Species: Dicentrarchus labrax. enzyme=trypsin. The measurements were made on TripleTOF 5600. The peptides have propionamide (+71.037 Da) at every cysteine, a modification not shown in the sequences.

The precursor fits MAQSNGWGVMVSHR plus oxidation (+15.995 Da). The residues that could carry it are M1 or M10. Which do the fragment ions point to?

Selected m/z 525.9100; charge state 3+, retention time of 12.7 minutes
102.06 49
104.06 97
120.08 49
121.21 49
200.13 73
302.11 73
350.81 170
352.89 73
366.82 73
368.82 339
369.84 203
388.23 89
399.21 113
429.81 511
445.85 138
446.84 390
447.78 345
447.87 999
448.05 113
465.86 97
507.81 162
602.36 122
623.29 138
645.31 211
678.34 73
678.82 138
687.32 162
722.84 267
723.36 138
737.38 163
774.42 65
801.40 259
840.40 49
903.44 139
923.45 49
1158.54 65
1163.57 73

It is M10, and not M1, that fits y5 at 645.31, y13^2+ at 722.84 and y7 at 801.40. The modification is assigned to M10: MAQSNGWGVM(ox)VSHR.

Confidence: near certain
Assigned peaks: y13^2+ = 722.84, y7 = 801.40, y5 = 645.31, y12^2+ = 687.32, y11^2+ = 623.29, y3 = 399.21, y10 = 1158.54